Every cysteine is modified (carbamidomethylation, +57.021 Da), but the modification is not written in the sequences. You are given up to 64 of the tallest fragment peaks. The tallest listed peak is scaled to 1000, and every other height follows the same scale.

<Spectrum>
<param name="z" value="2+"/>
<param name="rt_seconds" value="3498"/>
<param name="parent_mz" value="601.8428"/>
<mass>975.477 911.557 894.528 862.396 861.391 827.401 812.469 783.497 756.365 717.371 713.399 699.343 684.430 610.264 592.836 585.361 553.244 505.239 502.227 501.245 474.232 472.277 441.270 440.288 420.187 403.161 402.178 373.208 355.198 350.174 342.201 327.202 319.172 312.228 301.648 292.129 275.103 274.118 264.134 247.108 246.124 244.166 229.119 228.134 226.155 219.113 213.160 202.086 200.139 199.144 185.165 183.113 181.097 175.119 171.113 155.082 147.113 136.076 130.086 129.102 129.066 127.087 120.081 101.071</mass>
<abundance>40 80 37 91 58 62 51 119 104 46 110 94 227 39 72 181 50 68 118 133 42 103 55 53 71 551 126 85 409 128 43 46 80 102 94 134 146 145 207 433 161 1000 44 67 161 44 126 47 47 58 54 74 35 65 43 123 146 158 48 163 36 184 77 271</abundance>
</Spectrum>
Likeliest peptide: QYQVVLVEPK - 0.99
Mods: none | Formula: C56H91N13O16 | Monoisotopic mass: 1201.6707 Da | Share of listed intensity explained: 71% | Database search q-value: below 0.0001 | Protein match: 2',3'-cyclic-nucleotide 3'-phosphodiesterase (CNP, P09543) | Species: Homo sapiens | Neutral mass: 1201.671 Da | Termini: one end was not made by the enzyme
Identified fragments: 101.071 [a1]; 129.102 [y1-H2O]; 130.086 [y1-NH3]; 136.076 [Imm-Y]; 147.113 [y1]; 185.165 [VL-CO internal]; 199.144 [VV internal]; 200.139 [QV-CO internal]; 213.160 [VL internal]; 226.155 [y2-H2O]; 228.134 [QV internal]; 229.119 [VE internal]; 244.166 [y2]; 264.134 [a2]; 274.118 [b2-H2O]; 275.103 [b2-NH3]; 292.129 [b2]; 312.228 [VVL internal]; 327.202 [QVV internal]; 342.201 [LVE internal]; 355.198 [y3-H2O]; 373.208 [y3]; 402.178 [b3-H2O]; 403.161 [b3-NH3]; 420.187 [b3]; 440.288 [QVVL internal]; 441.270 [VLVE internal]; 472.277 [y4]; 501.245 [b4-H2O]; 502.227 [b4-NH3]; 585.361 [y5]; 592.836 [precursor-H2O²⁺]; 684.430 [y6]; 713.399 [b6-H2O]; 783.497 [y7]; 812.469 [b7-H2O]; 894.528 [y8-NH3]; 911.557 [y8]

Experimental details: The analysed material came from Homo sapiens. Recorded for this sample: material: brain microvessels; extract: tryptic peptides (FASP). enzyme=trypsin. Instrument: Q Exactive HF, HCD.